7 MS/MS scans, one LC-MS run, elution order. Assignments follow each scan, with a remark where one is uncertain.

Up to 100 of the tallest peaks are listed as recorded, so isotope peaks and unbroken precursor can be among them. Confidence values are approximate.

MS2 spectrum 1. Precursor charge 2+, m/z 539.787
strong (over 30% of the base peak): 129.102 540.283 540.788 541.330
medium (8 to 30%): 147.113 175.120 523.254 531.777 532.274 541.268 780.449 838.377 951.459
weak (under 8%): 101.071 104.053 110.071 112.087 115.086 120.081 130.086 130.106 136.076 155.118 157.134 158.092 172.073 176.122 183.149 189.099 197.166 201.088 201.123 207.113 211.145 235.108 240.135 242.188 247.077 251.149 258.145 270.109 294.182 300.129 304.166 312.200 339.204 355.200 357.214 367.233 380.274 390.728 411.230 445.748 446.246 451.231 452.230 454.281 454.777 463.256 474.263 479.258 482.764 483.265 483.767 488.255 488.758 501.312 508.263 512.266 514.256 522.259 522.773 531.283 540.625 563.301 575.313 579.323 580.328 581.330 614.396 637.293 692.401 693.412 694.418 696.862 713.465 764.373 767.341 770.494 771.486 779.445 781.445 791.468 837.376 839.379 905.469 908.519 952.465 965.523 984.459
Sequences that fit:
- NGQSLKFER, probability 90%
Mods: none
Theoretical neutral mass: 1077.5567 Da
Fragment matches: 175.120: y_1+, 779.445: y_6+, 451.231: y_3+, 101.071: Q immonium, 579.323: y_4+, 300.129: b_3+, 120.081: F immonium, 172.073: b_2+, 531.283: precursor-NH3++, 692.401: y_5+, 445.748: y_7-NH3++, 304.166: y_2+, 176.122: y_1+ M+1, 482.764: y_8++, 112.087: R-NH3 immonium, 158.092: y_1-NH3+

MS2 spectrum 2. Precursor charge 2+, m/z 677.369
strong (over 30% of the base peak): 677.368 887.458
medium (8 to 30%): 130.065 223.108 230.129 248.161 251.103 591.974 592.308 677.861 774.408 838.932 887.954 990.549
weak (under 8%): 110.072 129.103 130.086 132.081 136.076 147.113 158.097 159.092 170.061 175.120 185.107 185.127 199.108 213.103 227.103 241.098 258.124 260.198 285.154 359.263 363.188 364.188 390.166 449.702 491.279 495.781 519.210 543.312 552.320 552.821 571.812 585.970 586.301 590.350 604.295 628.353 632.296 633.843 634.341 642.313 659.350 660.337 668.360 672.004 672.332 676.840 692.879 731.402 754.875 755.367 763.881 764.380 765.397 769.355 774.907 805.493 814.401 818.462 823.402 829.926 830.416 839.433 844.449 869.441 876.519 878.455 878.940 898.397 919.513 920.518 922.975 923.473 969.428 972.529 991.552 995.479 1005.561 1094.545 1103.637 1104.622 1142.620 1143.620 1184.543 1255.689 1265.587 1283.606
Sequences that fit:
- SYLATSKEDVLK, probability 99%
Mods: none
Theoretical neutral mass: 1352.7187 Da
Fragment matches: 677.368: precursor++, 251.103: b_2+, 990.549: y_9+, 223.108: a_2+, 919.513: y_8+, 552.320: y_10++, 129.103: y_1-H2O+, 147.113: y_1+, 364.188: b_3+, 1103.637: y_10+, 818.462: y_7+, 991.552: y_9+ M+1, 668.360: precursor-H2O++, 130.086: y_1-NH3+, 586.301: y_5-NH3+, 495.781: y_9++, 1094.545: b_10+, 552.821: y_10++ M+1, 995.479: b_9+, 260.198: y_2+, 920.518: y_8+ M+1, 136.076: Y immonium, 633.843: y_11++, 634.341: y_11++ M+1, 972.529: y_9-H2O+, 359.263: y_3+, 543.312: y_10-H2O++
Looks chimeric with: WAPEYEIHEASKVKDTK, charge 3, m/z 677.68; its peaks: 248.161: y_2+, 258.124: b_2+, 363.188: y_3+, 590.350: y_5+, 876.519: y_8+, 1005.561: y_9+, 1142.620: y_10+

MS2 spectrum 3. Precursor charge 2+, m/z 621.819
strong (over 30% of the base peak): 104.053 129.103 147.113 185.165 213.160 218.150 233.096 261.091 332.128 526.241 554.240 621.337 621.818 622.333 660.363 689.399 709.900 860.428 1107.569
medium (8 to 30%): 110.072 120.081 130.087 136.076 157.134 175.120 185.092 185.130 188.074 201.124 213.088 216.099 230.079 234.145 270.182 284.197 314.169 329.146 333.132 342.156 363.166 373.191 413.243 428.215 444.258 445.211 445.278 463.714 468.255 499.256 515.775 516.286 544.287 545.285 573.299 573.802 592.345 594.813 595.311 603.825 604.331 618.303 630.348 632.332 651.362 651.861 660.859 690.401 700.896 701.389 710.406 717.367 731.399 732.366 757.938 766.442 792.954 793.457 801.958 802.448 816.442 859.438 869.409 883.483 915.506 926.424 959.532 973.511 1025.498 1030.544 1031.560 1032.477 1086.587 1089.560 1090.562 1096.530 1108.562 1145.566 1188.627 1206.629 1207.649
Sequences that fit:
- PDFGHPFAGVAK, probability 99%
Mods: none
Theoretical neutral mass: 1241.6193 Da
Fragment matches: 621.818: precursor++, 689.399: y_7+, 129.103: y_1-H2O+, 526.241: a_5+, 147.113: y_1+, 554.240: b_5+, 218.150: y_2+, 213.088: b_2+, 515.775: y_10++, 690.401: y_7+ M+1, 1025.498: b_10+, 110.072: H immonium, 883.483: y_9+, 130.087: y_1-NH3+, 926.424: b_9+, 573.299: y_11++, 1030.544: y_10+, 201.124: y_2-NH3+, 1145.566: y_11+, 1096.530: b_11+, 120.081: F immonium, 463.714: b_9++, 185.092: a_2+, 869.409: b_8+, 342.156: internal FGH, 445.278: y_5+, 573.802: y_11++ M+1, 592.345: y_6+, 373.191: internal PFAG

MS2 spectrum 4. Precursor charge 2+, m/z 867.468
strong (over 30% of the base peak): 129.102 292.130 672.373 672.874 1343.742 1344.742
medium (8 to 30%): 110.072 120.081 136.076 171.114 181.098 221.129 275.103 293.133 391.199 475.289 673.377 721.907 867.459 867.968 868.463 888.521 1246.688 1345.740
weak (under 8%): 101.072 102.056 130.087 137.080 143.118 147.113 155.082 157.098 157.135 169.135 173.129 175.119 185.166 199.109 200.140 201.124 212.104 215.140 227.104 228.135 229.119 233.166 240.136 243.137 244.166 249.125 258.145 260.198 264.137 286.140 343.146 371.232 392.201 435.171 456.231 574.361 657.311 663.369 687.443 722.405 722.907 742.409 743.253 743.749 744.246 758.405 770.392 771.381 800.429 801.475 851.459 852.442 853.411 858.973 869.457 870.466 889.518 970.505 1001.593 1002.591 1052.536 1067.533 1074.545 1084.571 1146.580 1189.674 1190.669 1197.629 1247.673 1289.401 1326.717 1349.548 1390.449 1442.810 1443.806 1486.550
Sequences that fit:
- YQVPGGMLSNLVSQLK, probability 99%
Mods: none
Theoretical neutral mass: 1732.9182 Da
Fragment matches: 292.130: b_2+, 1343.742: y_13+, 1344.742: y_13+ M+1, 672.373: y_13++, 129.102: y_1-H2O+, 672.874: y_13++ M+1, 136.076: Y immonium, 391.199: b_3+, 293.133: b_2+ M+1, 1345.740: y_13+ M+2, 888.521: y_8+, 721.907: y_14++, 275.103: b_2-NH3+, 1246.688: y_12+, 673.377: y_13++ M+2, 475.289: y_4+, 1001.593: y_9+, 147.113: y_1+, 722.405: y_14++ M+1, 1442.810: y_14+, 456.231: internal PGGML, 201.124: internal LS, 212.104: internal PGG, 889.518: y_8+ M+1, 1443.806: y_14+ M+1, 343.146: internal PGGM, 173.129: internal LS-CO, 101.072: Q immonium, 722.907: y_14++ M+2, 574.361: y_5+, 200.140: internal QV-CO, 1002.591: y_9+ M+1, 392.201: b_3+ M+1, 228.135: internal QV, 260.198: y_2+, 1326.717: y_13-NH3+, 130.087: y_1-NH3+, 1190.669: y_11+ M+1, 155.082: internal PG, 137.080: Y immonium M+1, 687.443: y_6+, 1189.674: y_11+, 264.137: a_2+, 663.369: y_13-H2O++, 371.232: y_3-NH3+

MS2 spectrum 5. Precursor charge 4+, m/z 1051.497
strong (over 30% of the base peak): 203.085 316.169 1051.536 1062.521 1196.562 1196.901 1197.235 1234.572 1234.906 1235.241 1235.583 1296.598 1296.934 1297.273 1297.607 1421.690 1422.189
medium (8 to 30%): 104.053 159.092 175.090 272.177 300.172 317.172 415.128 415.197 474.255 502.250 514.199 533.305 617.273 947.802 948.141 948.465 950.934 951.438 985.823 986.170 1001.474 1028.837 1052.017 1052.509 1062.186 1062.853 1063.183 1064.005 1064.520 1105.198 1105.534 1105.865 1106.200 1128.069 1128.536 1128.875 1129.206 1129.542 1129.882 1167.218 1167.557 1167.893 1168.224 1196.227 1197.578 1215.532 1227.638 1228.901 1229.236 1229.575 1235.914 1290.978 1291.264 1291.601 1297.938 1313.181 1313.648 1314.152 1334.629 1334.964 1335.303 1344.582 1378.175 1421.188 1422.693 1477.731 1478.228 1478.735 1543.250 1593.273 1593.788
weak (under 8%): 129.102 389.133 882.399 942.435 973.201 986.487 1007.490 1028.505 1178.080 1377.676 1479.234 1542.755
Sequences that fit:
- MALWDSDAETEISEGDVVKLIHGYAKESGEYMDLSTGR, probability 50%
- MALWDSDAETEISEGDVVKIIHGYAKESGEYMDLSTGR, probability 50%
Fragment matches for the leading candidate: 1235.241: y_34+++ M+2, 1234.906: y_34+++ M+1, 203.085: b_2+, 1296.934: y_35+++ M+1, 1297.273: y_35+++ M+2, 1235.583: y_34+++ M+3, 1196.901: y_33+++ M+2, 1196.562: y_33+++ M+1, 316.169: b_3+, 1297.607: y_35+++ M+3, 1234.572: y_34+++, 1421.690: y_26++ M+1, 1062.521: y_29+++ M+1, 1197.235: y_33+++ M+3, 1296.598: y_35+++, 1422.189: y_26++ M+2, 159.092: W immonium, 1421.188: y_26++, 1196.227: y_33+++, 175.090: a_2+, 1105.534: y_30+++ M+1, 1062.853: y_29+++ M+2, 533.305: y_5+, 1167.557: y_32+++ M+1, 1105.865: y_30+++ M+2, 1062.186: y_29+++, 1422.693: y_26++ M+3, 1478.228: y_27++ M+1, 502.250: b_4+, 951.438: y_17++ M+1, 617.273: b_5+, 950.934: y_17++, 1167.893: y_32+++ M+2, 474.255: a_4+, 1478.735: y_27++ M+2, 1105.198: y_30+++, 1477.731: y_27++, 300.172: internal LW, 1168.224: y_32+++ M+3, 415.197: internal LWD, 948.141: y_26+++ M+1, 1063.183: y_29+++ M+3, 1028.837: y_28+++ M+1, 1378.175: y_25++ M+1, 272.177: internal LW-CO, 1215.532: y_11+, 1106.200: y_30+++ M+3, 1167.218: y_32+++, 1064.005: y_19++, 1128.069: y_20++, 317.172: b_3+ M+1, 1344.582: y_12+, 947.802: y_26+++, 104.053: M immonium, 882.399: y_16++, 389.133: internal DSDA, 942.435: y_8+, 1479.234: y_27++ M+3, 1028.505: y_28+++, 1377.676: y_25++

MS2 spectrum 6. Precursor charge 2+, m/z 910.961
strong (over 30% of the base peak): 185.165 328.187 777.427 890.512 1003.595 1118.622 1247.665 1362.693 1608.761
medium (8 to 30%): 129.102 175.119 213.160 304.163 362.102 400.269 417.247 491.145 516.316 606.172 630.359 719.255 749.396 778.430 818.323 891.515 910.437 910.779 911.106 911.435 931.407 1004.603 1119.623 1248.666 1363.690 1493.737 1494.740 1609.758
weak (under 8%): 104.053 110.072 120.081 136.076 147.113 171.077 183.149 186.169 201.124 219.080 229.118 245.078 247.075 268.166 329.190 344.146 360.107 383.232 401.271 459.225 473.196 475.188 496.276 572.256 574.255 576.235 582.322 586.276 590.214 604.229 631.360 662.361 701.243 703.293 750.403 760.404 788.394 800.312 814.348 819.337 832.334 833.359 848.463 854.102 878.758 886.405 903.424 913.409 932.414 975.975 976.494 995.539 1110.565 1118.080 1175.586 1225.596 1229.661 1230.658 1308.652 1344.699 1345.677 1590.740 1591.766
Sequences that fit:
- VIDMDEDLIFNVIER, probability 99%
Mods: none
Theoretical neutral mass: 1819.9026 Da
Fragment matches: 777.427: y_6+, 185.165: a_2+, 890.512: y_7+, 328.187: b_3+, 1362.693: y_11+, 1608.761: y_13+, 1118.622: y_9+, 1003.595: y_8+, 1247.665: y_10+, 630.359: y_5+, 1609.758: y_13+ M+1, 213.160: b_2+, 417.247: y_3+, 778.430: y_6+ M+1, 1363.690: y_11+ M+1, 818.323: b_7+, 1493.737: y_12+, 891.515: y_7+ M+1, 175.119: y_1+, 1119.623: y_9+ M+1, 1248.666: y_10+ M+1, 304.163: y_2+, 362.102: internal DMD, 516.316: y_4+, 931.407: b_8+, 1004.603: y_8+ M+1, 491.145: internal DMDE, 1494.740: y_12+ M+1, 574.255: b_5+, 247.075: internal DM, 219.080: internal DM-CO, 360.107: internal DED, 229.118: internal ID, 475.188: internal IDMD, 120.081: F immonium, 800.312: b_7-H2O+, 1229.661: y_10-H2O+, 245.078: internal DE, 631.360: y_5+ M+1, 329.190: b_3+ M+1, 1590.740: y_13-H2O+, 703.293: b_6+, 760.404: y_6-NH3+, 1230.658: y_10-H2O+ M+1, 104.053: M immonium, 186.169: a_2+ M+1, 1345.677: y_11-NH3+, 201.124: internal ID-CO, 459.225: b_4+, 932.414: b_8+ M+1

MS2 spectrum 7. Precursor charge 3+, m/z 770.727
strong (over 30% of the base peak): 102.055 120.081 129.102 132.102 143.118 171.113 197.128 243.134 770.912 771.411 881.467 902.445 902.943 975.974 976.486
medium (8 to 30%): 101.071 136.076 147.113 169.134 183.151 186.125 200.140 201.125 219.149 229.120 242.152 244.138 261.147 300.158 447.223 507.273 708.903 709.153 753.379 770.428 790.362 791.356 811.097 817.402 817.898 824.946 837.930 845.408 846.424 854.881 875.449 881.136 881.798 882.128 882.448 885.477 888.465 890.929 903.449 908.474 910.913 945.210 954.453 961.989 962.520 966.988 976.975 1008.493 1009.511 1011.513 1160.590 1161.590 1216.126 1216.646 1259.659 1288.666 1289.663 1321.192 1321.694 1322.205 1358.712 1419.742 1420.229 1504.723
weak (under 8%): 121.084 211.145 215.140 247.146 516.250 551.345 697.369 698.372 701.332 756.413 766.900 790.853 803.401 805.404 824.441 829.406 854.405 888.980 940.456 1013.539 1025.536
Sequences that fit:
- AVEFSEGAKEKIEAAGGEFVEL, probability 99%
Mods: none
Theoretical neutral mass: 2309.1427 Da
Fragment matches: 243.134: y_2-H2O+, 120.081: F immonium, 902.445: b_18++, 171.113: b_2+, 902.943: b_18++ M+1, 975.974: b_19++, 132.102: y_1+, 143.118: a_2+, 102.055: E immonium, 300.158: b_3+, 261.147: y_2+, 791.356: b_8+, 903.449: b_18++ M+2, 966.988: b_19-H2O++, 824.946: y_16++ M+1, 244.138: y_2-H2O+ M+1, 837.930: b_17++, 447.223: b_4+, 507.273: y_4+, 803.401: y_8-H2O+, 829.406: b_17-NH3++, 824.441: y_16++, 516.250: b_5-H2O+, 121.084: F immonium M+1

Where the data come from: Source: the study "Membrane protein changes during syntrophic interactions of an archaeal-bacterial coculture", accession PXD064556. The study covers Nitratidesulfovibrio vulgaris str. Hildenborough and Methanococcus maripaludis S2. Experimental condition: treatment: monoculture; material: whole cells; medium: CCMA medium, anaerobic, 37 °C; time: stationary phase. Enzymatic digestion was performed using trypsin. Mass spectrometer: Orbitrap Exploris 480. Fragmentation method: HCD.